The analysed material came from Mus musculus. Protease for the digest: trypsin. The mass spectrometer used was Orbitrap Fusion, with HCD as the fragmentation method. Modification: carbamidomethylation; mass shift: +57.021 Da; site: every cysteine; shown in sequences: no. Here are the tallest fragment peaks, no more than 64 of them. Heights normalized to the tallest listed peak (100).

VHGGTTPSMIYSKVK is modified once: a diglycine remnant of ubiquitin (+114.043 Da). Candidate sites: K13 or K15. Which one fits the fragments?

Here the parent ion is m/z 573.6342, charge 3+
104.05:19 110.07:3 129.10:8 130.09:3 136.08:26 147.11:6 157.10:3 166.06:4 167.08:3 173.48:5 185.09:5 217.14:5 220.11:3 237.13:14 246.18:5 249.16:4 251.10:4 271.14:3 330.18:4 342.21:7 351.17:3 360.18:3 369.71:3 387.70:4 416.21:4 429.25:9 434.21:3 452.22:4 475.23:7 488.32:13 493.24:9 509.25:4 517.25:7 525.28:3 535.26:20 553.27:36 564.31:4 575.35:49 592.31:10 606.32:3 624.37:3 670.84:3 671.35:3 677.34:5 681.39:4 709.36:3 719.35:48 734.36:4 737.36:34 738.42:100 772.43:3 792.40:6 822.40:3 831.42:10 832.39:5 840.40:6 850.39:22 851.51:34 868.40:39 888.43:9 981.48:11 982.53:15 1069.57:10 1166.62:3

Localized to K13: VHGGTTPSMIYSK(gg)VK. Ion(s) y1 at 147.11 and y2 at 246.18: match for K13, no match for K15.

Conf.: near certain
Explained peaks: 104.05 is imm M, 110.07 is imm H, 129.10 is y1-H2O, 130.09 is y1-NH3, 136.08 is imm Y, 147.11 is y1, 157.10 is internal PS-CO, 167.08 is internal PS-H2O, 185.09 is internal PS, 237.13 is b2, 246.18 is y2, 251.10 is internal YS, 330.18 is internal SK(gg), 342.21 is internal K(gg)V, 351.17 is b4, 360.18 is b8-H2O(2+), 369.71 is y5(2+), 429.25 is internal SK(gg)V, 434.21 is b5-H2O, 452.22 is b5, 475.23 is internal YSK(gg)-H2O, 488.32 is y3, 493.24 is internal YSK(gg), 525.28 is a6, 535.26 is b6-H2O, 553.27 is b6, 575.35 is y4, 592.31 is internal YSK(gg)V, 606.32 is internal IYSK(gg), 719.35 is b8-H2O, 737.36 is b8, 738.42 is y5, 840.40 is a9, 850.39 is b9-H2O, 851.51 is y6, 868.40 is b9, 981.48 is b10, 982.53 is y7, 1069.57 is y8, 1166.62 is y9